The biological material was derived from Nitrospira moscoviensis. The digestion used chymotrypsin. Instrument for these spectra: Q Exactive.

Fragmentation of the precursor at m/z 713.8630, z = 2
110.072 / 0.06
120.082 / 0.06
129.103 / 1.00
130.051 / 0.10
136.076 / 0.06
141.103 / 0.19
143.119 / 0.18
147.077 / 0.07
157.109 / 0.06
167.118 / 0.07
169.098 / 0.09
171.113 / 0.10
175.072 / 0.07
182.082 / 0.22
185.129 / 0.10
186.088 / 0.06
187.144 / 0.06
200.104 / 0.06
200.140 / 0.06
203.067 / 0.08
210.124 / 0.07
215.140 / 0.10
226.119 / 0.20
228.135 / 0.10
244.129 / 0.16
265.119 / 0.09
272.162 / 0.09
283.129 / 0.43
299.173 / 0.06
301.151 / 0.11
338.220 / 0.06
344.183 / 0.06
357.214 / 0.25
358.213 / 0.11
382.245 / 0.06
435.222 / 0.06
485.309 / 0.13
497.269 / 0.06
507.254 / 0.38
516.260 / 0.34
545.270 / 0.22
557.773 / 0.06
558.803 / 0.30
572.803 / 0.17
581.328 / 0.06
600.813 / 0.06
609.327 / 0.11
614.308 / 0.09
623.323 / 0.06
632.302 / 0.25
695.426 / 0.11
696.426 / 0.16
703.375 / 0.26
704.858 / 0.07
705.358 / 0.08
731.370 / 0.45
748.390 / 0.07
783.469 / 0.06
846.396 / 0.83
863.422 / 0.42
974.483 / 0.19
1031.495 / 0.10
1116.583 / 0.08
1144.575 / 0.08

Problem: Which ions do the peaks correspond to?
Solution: y1+ +Y (182.082), y2+ +T (283.129), y5+ +KGL (581.328), b5+ (545.270), b6+ +S (632.302), b7+ +V (731.370), b8+ +D (846.396), b9+ +K (974.483), b10++ +G (516.260), b11++ +L (572.803), b12++ +T (623.323), y2-H2O+ (265.119), y4-H2O+ (435.222), b10-H2O++ (507.254), a7+ (703.375), prec-H2O++ (704.858), prec-NH3++ (705.358), int. GL-CO (143.119), int. GL (171.113), int. LT-CO (187.144), int. LT (215.140), int. DK (244.129), int. GLT (272.162), int. DKG (301.151), imm(Y) (136.076)

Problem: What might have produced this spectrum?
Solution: {"RSATESVDKGLTY": "99%"}

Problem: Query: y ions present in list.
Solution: y1, y2 and y5.

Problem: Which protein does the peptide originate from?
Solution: Large ribosomal subunit protein bL20 (rplT, A0A0K2G7B9), residues 33 to 45.

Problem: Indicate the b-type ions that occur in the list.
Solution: b5, b6, b7, b8, b9, b10, b11 and b12.

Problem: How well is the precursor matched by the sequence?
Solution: +1.0 ppm, based on a calculated m/z of 713.8623.